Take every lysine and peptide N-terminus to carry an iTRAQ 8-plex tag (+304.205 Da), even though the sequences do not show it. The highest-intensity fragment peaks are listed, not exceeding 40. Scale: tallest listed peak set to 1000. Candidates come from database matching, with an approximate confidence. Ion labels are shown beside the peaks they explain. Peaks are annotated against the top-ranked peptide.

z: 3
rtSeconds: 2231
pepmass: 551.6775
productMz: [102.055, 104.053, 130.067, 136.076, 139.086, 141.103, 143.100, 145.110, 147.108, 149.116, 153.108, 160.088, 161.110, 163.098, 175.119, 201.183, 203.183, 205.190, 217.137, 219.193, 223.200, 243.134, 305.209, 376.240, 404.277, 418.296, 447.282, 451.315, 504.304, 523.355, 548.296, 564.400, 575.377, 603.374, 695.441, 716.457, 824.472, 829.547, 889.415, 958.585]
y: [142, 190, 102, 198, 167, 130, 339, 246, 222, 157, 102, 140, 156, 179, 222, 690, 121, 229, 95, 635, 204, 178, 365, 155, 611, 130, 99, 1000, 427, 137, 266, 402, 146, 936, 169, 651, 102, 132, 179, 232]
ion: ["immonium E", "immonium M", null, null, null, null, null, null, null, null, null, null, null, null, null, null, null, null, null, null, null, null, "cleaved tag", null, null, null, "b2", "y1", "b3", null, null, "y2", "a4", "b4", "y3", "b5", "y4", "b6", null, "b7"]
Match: AAGVILEMIK - high, 99%
Modified residues: only the fixed ones; Chemical formula: C61[13C]14H133N17[15N]2O19S; Monoisotopic mass: 1652.0156 Da; Mass error: -3.0 ppm; Share of listed intensity explained: 45%; Cleavages seen: 8 of 9; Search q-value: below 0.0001; Measured neutral mass: 1652.011 Da; Order not fixed by the main ion series: A1-A2

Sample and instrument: The sample under study is from Acanthochromis polyacanthus. Experimental condition: material: whole brain; time: juvenile, 5 weeks old; extract: protein, tryptic peptides, SCX fractionated; mixed channels: control and elevated CO2 (short-term, long-term, inter-generational) for sensitive and tolerant parental phenotypes. Digest: trypsin. The peptides were measured on Q Exactive HF.